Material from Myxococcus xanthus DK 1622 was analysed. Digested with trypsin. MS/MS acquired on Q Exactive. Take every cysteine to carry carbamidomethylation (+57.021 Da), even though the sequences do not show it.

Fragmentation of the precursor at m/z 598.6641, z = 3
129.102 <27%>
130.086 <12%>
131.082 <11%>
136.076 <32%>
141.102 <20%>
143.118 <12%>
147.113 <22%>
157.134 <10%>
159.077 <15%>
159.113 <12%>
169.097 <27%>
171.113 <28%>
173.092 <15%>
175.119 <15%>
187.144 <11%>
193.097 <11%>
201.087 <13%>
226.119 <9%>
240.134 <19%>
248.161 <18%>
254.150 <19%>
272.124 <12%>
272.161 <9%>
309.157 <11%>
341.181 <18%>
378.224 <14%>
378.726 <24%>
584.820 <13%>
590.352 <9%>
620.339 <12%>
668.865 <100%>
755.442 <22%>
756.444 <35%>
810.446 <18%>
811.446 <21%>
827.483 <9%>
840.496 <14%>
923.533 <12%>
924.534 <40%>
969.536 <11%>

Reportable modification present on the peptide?
None.

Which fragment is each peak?
y1+ 147.11, y2+ 248.16, y5+ 590.35, y7+ 840.50, y8+ 969.54, y10++ 584.82, y11++ 620.34, y12++ 668.87, b2+ 159.08, b3+ 272.16, y1-H2O+ 129.10, y1-NH3+ 130.09, b3-H2O+ 254.15, b4-H2O+ 341.18, a2+ 131.08, internal PAA 240.13

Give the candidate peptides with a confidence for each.
GTLSVPAAQEHLTQLTK
How sure: near certain, 99%

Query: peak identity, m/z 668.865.
The signal at m/z 668.865 corresponds to y12++, namely the last 12 residues (PAAQEHLTQLTK), charge 2+.

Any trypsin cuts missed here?
Missed sites: 0.

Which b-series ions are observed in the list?
b2 and b3.

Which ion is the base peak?
The ion observed at m/z 668.865 is y12++. It represents the last 12 residues (PAAQEHLTQLTK), charge 2+.